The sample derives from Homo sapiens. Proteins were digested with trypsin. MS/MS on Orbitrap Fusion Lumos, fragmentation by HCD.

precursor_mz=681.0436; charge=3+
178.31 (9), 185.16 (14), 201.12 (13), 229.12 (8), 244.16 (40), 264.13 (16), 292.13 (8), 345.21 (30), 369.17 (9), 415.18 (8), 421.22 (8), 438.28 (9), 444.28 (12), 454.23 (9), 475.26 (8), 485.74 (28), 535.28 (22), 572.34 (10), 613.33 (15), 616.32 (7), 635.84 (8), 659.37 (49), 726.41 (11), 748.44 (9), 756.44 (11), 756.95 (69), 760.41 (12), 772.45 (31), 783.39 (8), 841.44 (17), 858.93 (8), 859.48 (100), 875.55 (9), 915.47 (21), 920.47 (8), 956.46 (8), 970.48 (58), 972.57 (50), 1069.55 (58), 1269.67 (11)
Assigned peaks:
y2: 244.16
y3: 345.21
y4: 444.28
y5: 572.34
y6: 659.37
y7: 772.45
y8: 859.48
y9: 972.57
b5: 613.33
b6: 726.41
b7: 841.44
b7(2+): 421.22
b8: 970.48
b8(2+): 485.74
b9: 1069.55
b9(2+): 535.28
b11: 1269.67
internal IS: 201.12
internal LD: 229.12
Interpretation: (+57.02)-AKNEILDEVISLSQVTPK (very low, 25%) or AK(+57.02)NEILDEVISLSQVTPK (very low, 15%) or AKNE(+57.02)ILDEVISLSQVTPK (very low, 15%) or something else (low, 45%)
The peaks do not settle the modification site.
Precursor neutral mass: 2040.109 Da